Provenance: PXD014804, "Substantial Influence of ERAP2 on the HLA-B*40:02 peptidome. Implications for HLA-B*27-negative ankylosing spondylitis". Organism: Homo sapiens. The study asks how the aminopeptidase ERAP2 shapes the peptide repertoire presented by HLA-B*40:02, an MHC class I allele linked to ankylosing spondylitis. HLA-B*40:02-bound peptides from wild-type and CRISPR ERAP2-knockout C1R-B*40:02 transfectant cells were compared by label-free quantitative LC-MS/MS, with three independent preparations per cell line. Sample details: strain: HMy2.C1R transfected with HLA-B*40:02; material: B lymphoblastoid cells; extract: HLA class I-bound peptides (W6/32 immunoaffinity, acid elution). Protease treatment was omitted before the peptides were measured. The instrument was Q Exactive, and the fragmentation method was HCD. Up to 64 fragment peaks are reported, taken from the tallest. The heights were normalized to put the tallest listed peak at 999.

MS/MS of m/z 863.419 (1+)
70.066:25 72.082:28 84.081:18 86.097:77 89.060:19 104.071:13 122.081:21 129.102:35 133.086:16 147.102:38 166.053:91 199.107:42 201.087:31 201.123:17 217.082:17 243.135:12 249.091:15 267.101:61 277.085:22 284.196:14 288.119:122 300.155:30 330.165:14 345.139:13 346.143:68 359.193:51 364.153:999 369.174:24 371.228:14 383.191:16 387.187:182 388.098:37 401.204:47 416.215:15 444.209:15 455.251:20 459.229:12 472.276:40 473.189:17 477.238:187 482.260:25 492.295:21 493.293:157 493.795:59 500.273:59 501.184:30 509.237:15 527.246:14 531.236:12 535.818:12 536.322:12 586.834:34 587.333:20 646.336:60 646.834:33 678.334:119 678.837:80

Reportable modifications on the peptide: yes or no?
The answer is yes: oxidation on M8.

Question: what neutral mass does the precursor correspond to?
862.412 Da, found by subtracting 1.00728 from the m/z and multiplying the difference by 1.

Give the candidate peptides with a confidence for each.
SEAVLPTM(+15.99) [99%]

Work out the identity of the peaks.
y1 (166.05) | y2 (267.10) | y3 (364.15) | y4 (477.24) | b2 (217.08) | b3 (288.12) | b4 (387.19) | b5 (500.27) | y2-H2O (249.09) | y3-CH4SO (300.16) | y3-H2O (346.14) | y4-H2O (459.23) | b4-H2O (369.17) | b5-H2O (482.26) | a4 (359.19) | a5 (472.28) | PT internal (199.11) | EA internal (201.09) | AVL internal (284.20) | imm(P) (70.07) | imm(V) (72.08) | imm(L/I) (86.10)

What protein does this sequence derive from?
Transmembrane and coiled-coil domain-containing protein 4 (TMCO4, Q5TGY1), residues 77 to 84.

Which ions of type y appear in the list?
y1, y2, y3 and y4.

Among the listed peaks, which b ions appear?
b2, b3, b4 and b5.

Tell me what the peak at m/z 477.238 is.
Peak at m/z 477.238, assigned y4: the last 4 residues (LPTM), charge 1+.